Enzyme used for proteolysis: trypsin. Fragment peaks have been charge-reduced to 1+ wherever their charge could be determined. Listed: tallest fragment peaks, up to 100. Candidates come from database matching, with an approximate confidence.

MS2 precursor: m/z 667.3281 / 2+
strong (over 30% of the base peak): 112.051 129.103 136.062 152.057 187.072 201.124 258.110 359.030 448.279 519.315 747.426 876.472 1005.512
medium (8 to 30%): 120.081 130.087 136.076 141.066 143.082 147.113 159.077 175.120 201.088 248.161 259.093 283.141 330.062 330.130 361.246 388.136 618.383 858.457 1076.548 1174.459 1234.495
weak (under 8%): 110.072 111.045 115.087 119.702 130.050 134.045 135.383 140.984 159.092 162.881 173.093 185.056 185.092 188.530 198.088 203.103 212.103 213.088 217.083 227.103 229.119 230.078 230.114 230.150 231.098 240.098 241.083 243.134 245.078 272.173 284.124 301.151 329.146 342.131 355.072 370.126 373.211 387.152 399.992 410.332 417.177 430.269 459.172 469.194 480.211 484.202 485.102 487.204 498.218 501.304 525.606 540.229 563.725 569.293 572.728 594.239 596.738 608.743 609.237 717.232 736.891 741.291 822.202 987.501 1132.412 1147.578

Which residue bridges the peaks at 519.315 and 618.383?
The difference is 99.068, which corresponds to valine (V), residue mass 99.068.

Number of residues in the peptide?
It has 13 residues.

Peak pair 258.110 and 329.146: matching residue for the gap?
Observed difference: 71.036. Matching residue: alanine (A). Residue mass: 71.037.

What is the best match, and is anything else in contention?
ADAAEEEVASLTK, 0.99

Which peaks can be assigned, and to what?
  258.110 b3
  187.072 b2
  519.315 y5
  1005.512 y9
  201.124 internal SL
  876.472 y8
  448.279 y4
  129.103 y1-H2O
  747.426 y7
  248.161 y2
  159.077 a2
  618.383 y6
  1076.548 y10
  361.246 y3
  143.082 internal AA
  201.088 internal AE
  259.093 internal EE
  147.113 y1
  858.457 y8-H2O
  330.130 internal AEE
  130.087 y1-NH3
  388.136 internal EEE
  115.087 internal AA-CO
  240.098 b3-H2O
  370.126 internal EEE-H2O
  229.119 internal EV
  230.114 a3
  329.146 b4
  241.083 internal EE-H2O
  301.151 a4
  173.093 internal AE-CO
  987.501 y9-H2O
  387.152 internal DAAE
  373.211 internal ASLT
  430.269 y4-H2O
  487.204 internal EEEV
  1147.578 y11
  459.172 internal AEEE
  230.150 y2-H2O
  231.098 internal EE-CO
  501.304 y5-H2O

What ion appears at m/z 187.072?
The ion observed at m/z 187.072 is b2. It represents the first 2 residues (AD), charge 1+.